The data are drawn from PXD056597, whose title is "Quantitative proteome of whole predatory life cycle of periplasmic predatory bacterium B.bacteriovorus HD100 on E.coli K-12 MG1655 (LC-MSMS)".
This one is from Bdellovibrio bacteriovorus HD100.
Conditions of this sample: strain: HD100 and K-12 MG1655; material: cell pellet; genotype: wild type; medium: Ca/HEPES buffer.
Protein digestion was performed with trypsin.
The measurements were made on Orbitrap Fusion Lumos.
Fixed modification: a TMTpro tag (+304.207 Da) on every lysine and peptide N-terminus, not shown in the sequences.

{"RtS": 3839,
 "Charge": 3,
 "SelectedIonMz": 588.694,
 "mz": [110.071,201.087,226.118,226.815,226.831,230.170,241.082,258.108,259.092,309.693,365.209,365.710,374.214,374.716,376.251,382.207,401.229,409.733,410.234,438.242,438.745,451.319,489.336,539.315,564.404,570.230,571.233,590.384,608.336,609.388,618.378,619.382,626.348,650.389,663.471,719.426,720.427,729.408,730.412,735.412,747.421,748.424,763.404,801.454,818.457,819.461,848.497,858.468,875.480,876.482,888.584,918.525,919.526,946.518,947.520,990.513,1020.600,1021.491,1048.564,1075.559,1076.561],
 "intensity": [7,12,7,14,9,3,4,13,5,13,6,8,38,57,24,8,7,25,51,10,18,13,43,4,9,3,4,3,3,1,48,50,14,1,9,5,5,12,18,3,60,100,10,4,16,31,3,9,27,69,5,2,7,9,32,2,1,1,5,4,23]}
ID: YASHLPQVLK, 0.98
PTMs: only the fixed ones
Calculated monoisotopic mass: 1763.0591 Da
Matched intensity: 17%
Bonds covered: 7 of 9
Protein's organism: Bdellovibrio bacteriovorus
Ion assignments:
876.482 b5
438.745 b5++
626.348 b3
451.319 y1
763.404 b4
663.471 y3
564.404 y2
382.207 b4++
110.071 imm(H)
888.584 y5
539.315 b2
735.412 a4
608.336 b3-H2O
848.497 a5